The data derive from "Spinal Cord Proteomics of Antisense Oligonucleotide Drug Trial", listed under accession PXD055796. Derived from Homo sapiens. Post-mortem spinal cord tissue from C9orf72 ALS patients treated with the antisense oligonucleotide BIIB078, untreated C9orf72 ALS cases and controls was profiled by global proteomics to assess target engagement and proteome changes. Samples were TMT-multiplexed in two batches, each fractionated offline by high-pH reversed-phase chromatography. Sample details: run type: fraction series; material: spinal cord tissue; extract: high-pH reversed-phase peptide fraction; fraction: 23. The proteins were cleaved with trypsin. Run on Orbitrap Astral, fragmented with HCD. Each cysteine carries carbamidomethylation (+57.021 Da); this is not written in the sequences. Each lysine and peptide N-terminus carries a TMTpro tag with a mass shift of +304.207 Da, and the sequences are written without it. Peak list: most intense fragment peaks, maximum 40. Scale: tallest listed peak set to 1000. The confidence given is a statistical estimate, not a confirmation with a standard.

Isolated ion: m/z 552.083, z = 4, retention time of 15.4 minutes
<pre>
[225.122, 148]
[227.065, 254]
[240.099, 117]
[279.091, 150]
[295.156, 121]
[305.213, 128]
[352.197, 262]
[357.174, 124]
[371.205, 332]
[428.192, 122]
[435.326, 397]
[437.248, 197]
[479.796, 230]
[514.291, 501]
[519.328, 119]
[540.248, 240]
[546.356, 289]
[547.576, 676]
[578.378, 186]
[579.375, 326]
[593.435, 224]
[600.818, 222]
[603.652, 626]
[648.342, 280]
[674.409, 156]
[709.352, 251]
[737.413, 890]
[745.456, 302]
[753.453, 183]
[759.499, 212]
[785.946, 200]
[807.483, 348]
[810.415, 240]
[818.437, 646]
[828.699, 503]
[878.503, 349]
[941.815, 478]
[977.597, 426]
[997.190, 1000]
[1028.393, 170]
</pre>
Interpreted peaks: 579.375 = y2 +QK; 807.483 = y4 +DL; 546.356 = b2 +IQ; 674.409 = b3 +Q; 547.576 = p-H2O++++; 305.213 = tag ion
Putative IDs:
1. IQQLQEILQDLQK, 0.90
Mods: only the fixed ones; Theoretical neutral mass: 2204.3026 Da; Explained intensity: 15%; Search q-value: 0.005; Source protein: Ankycorbin (RAI14, Q9P0K7); Organism: Homo sapiens; Measured neutral mass: 2204.303 Da; Residues whose order the peaks leave open: I1-Q2, L4-Q9, D10-L11, Q12-K13